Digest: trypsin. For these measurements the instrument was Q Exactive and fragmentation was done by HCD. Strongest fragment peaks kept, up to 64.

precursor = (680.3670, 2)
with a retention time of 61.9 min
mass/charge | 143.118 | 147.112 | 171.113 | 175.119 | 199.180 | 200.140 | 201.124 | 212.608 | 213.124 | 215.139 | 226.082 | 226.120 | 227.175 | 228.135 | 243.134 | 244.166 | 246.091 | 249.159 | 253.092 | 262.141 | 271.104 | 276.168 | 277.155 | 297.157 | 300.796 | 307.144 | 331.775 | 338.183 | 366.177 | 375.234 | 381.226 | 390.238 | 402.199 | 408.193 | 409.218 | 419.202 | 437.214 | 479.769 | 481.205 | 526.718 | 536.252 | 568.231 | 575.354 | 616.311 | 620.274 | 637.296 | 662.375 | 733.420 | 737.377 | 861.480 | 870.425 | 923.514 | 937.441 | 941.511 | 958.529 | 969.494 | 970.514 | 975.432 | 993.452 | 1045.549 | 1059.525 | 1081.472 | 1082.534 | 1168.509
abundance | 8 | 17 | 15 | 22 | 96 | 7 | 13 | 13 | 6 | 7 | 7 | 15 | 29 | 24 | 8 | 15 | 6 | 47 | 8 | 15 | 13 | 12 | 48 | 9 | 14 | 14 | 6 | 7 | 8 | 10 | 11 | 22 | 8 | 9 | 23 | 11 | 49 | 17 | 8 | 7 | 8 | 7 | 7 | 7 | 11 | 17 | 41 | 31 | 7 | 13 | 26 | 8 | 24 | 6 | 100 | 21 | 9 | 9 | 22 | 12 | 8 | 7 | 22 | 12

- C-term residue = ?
  The residue is arginine (R).

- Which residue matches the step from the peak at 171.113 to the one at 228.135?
  Measured gap 57.022 versus residue mass 57.021: a match to glycine (G).

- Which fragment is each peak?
  a2 143.118 | b2 171.113 | y1 175.119 | a3 200.140 | b3 228.135 | y2 276.168 | b4-18 297.157 | y3 375.234 | b5 402.199 | y9(2+) 479.769 | y5 575.354 | y6 662.375 | y7 733.420 | y8 861.480 | y9-17 941.511 | y9 958.529

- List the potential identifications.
  LGGSSPQASSLVTR
Posterior probability: 0.99

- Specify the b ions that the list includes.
  b2, b3 and b5.

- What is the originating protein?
  Signal transducing adaptor family member 2 (Stap2, A0A8I6G264), residues 380 to 393.

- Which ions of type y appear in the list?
  y1, y2, y3, y5, y6, y7, y8 and y9.

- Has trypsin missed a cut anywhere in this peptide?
  None.